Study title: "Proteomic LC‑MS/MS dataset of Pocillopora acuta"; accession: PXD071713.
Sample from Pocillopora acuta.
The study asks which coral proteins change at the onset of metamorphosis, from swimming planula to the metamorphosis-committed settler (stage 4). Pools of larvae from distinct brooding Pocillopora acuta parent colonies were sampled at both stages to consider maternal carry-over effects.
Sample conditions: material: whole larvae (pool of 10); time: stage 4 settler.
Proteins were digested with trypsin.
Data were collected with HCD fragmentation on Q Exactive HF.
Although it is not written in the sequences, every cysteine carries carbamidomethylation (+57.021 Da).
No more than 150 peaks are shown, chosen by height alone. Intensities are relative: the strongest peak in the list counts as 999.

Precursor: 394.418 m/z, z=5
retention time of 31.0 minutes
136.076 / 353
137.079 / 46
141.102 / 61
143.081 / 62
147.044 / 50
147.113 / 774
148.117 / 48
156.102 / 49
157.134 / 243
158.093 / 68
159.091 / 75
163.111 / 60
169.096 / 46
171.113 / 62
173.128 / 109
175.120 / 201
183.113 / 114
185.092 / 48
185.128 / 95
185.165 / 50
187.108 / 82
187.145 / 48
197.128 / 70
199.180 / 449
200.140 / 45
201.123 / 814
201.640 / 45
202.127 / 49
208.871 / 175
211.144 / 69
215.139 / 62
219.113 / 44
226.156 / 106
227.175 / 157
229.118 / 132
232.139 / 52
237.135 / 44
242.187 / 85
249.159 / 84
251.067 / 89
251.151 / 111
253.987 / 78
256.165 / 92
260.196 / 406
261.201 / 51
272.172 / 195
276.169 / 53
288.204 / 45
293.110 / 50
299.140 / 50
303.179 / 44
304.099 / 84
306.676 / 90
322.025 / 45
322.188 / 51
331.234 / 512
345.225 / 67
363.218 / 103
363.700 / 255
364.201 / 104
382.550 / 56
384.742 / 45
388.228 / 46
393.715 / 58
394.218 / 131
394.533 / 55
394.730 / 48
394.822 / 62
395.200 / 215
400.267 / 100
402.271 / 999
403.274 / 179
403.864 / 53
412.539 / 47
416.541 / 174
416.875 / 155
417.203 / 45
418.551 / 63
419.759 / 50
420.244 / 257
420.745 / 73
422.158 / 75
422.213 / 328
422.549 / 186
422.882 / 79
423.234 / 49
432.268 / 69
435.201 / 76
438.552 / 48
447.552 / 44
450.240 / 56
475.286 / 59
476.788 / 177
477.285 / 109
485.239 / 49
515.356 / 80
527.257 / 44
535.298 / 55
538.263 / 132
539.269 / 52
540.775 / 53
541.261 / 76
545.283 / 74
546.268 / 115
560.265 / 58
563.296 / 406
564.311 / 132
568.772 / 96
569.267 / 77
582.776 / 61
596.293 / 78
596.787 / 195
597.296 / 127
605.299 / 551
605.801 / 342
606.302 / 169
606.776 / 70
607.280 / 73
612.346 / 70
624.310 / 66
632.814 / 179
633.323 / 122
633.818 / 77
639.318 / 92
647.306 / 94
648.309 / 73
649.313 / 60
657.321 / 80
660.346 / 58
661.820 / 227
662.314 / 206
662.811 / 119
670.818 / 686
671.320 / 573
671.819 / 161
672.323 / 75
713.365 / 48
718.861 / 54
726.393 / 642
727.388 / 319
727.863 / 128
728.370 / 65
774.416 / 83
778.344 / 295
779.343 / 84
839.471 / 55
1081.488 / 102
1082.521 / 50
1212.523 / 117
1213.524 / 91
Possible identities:
1. KPAEHPKYEEMIIAAIK: 99%
PTMs: none | Formula: C90H146N22O25S | Explained intensity: 41% | Bond coverage: 11 of 16 | Observed mass: 1967.054 Da | Order not shown by the fragments: K1-P2, A3-H5, K7-E9
Peak identities: 136.076 is imm Y | 137.079 is imm Y iso1 | 147.113 is y1+ | 148.117 is y1+ iso1 | 201.640 is y4++ | 226.156 is b2+ | 242.187 is y2-H2O+ | 256.165 is internal IAA | 260.196 is y2+ | 261.201 is y2+ iso1 | 331.234 is y3+ | 402.271 is y4+ | 403.274 is y4+ iso1 | 403.864 is b10+++ | 422.158 is internal YEE | 435.201 is internal PAEH | 447.552 is b11+++ | 485.239 is b12+++ | 515.356 is y5+ | 535.298 is a5+ | 540.775 is b9++ | 545.283 is b5-H2O+ | 546.268 is b5-NH3+ | 563.296 is b5+ | 596.293 is b10-H2O++ | 596.787 is b10-NH3++ | 605.299 is b10++ | 605.801 is b10++ iso1 | 606.302 is b10++ iso2 | 647.306 is internal PKYEE | 648.309 is internal PKYEE iso1 | 649.313 is internal PKYEE iso2 | 660.346 is b6+ | 670.818 is b11++ | 671.320 is b11++ iso1 | 671.819 is b11++ iso2 | 672.323 is b11++ iso3 | 778.344 is internal PKYEEM | 779.343 is internal PKYEEM iso1